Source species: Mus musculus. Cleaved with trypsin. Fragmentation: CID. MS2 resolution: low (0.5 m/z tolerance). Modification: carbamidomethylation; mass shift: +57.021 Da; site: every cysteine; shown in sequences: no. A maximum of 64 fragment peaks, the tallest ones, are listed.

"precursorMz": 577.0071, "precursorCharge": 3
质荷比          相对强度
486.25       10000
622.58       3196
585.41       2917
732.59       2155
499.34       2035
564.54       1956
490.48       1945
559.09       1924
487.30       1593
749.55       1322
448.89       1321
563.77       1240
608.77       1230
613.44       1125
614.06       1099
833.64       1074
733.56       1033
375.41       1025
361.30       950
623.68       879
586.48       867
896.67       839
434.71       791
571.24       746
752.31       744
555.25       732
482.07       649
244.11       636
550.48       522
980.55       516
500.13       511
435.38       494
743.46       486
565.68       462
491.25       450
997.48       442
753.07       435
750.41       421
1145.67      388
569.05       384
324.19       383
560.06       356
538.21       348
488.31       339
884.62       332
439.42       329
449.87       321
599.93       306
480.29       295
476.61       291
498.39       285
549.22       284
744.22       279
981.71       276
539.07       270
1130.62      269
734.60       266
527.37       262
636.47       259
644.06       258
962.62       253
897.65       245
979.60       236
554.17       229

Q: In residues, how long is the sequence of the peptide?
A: Residue count: 15.

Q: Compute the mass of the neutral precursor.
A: The calculation (m/z − 1.00728) × 3 returns 1727.999 Da.

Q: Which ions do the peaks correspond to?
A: 486.25 (y4), 585.41 (y5 +V), 732.59 (y6 +F), 833.64 (y7 +T), 752.31 (y13++), 636.47 (b6), 749.55 (b7 +I), 375.41 (b7++), 896.67 (b8 +F), 448.89 (b8++), 499.34 (b9++ +T), 622.58 (b11++ +FV), 490.48 (b9-H2O++), 613.44 (b11-H2O++), 487.30 (y4 13C), 586.48 (y5 13C), 733.56 (y6 13C), 750.41 (b7 13C), 897.65 (b8 13C)

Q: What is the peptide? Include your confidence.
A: PEAKPLIFTFVPTLR 0.99

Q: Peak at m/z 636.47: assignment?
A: The peak at m/z 636.47 is assigned to b6, which represents the first 6 residues (PEAKPL), charge 1+.

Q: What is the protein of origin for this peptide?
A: Muscular LMNA-interacting protein (Mlip, Q5FW52), residues 21 to 35.

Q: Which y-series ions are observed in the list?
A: y4, y5, y6, y7 and y13.

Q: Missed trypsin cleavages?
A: The peptide contains none.